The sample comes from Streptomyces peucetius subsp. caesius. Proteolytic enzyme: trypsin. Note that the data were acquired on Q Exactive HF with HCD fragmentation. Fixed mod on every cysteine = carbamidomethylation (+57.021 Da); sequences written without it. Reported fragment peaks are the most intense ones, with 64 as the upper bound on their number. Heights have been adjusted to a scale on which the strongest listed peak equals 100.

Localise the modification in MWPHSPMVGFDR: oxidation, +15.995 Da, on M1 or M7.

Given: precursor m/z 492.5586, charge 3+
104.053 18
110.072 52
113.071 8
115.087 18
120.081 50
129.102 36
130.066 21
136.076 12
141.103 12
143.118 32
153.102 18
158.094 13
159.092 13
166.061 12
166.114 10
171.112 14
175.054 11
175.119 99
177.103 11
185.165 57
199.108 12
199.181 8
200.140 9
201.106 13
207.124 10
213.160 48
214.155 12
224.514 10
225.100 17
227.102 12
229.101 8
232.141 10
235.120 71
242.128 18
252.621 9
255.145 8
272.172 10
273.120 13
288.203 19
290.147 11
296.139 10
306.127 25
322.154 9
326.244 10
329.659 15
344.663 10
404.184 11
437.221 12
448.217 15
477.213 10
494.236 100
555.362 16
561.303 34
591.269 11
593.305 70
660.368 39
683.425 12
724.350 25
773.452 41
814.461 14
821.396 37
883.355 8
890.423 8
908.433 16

The ion evidence from y6 at 724.350, y7 at 821.396 and y8 at 908.433 matches a modified M1 and not a modification on M7. M[+15.9949]WPHSPMVGFDR, modified at M1.

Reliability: almost certain, 98%
Identified fragments: 175.119 [y1], 290.147 [y2], 437.221 [y3], 494.236 [y4], 593.305 [y5], 724.350 [y6], 821.396 [y7], 908.433 [y8], 883.355 [b7], 158.094 [y1-NH3], 273.120 [y2-NH3], 477.213 [y4-NH3], 890.423 [y8-H2O], 591.269 [b5-CH4SO], 306.127 [a2], 201.106 [internal PM-CO], 207.124 [internal PH-CO], 225.100 [internal HS], 229.101 [internal PM], 235.120 [internal PH], 322.154 [internal PHS], 104.053 [imm(M)], 110.072 [imm(H)], 120.081 [imm(F)], 159.092 [imm(W)]
Further peaks fit a co-eluting peptide: VLIVLSEGR/2 at m/z 493.31, with 213.160 [b2], 232.141 [y2], 326.244 [b3], 448.217 [y4], 561.303 [y5], 660.368 [y6], 773.452 [y7]